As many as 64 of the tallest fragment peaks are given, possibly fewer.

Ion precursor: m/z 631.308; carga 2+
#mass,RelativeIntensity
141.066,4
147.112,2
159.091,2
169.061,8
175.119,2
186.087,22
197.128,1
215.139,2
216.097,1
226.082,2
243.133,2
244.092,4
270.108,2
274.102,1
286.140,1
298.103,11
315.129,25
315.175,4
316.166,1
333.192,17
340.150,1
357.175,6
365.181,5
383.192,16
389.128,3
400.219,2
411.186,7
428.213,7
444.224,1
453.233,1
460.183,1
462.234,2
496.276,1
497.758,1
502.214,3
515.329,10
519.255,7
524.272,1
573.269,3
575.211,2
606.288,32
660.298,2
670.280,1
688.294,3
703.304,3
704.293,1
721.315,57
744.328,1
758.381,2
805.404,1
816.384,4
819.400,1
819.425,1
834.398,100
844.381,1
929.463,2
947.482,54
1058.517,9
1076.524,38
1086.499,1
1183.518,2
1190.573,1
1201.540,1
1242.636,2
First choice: ANELLDSGEWK (0.99)
Mods: none; Intensity explained: 85%; Backbone bonds with an ion: 10 of 10; Measured neutral mass: 1260.601 Da; Residues the ladder does not order: none
Peak identities: 147.112 = y(1); 159.091 = imm(W); 169.061 = b(2)-NH3; 186.087 = b(2); 215.139 = int. EL-CO; 216.097 = int. NE-CO; 226.082 = int. NE-H2O; 243.133 = int. EL; 244.092 = int. NE; 274.102 = int. SGE; 298.103 = b(3)-NH3; 315.129 = b(3); 316.166 = y(2)-NH3; 333.192 = y(2); 357.175 = int. NEL; 389.128 = int. DSGE; 400.219 = a(4); 411.186 = b(4)-NH3; 428.213 = b(4); 444.224 = y(3)-H2O; 460.183 = int. SGEW; 462.234 = y(3); 519.255 = y(4); 524.272 = b(5)-NH3; 606.288 = y(5); 703.304 = y(6)-H2O; 704.293 = y(6)-NH3; 721.315 = y(6); 816.384 = y(7)-H2O; 834.398 = y(7); 929.463 = y(8)-H2O; 947.482 = y(8); 1058.517 = y(9)-H2O; 1076.524 = y(9); 1190.573 = y(10)

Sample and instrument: The specimen is from Schaalia odontolytica. Experimental condition: material: cell wall; medium: brain heart infusion (BHI) broth; time: 24 h growth; extract: mutanolysin-released cell wall proteins. Peptides were produced with trypsin as the protease. Acquisition was done on Orbitrap Fusion.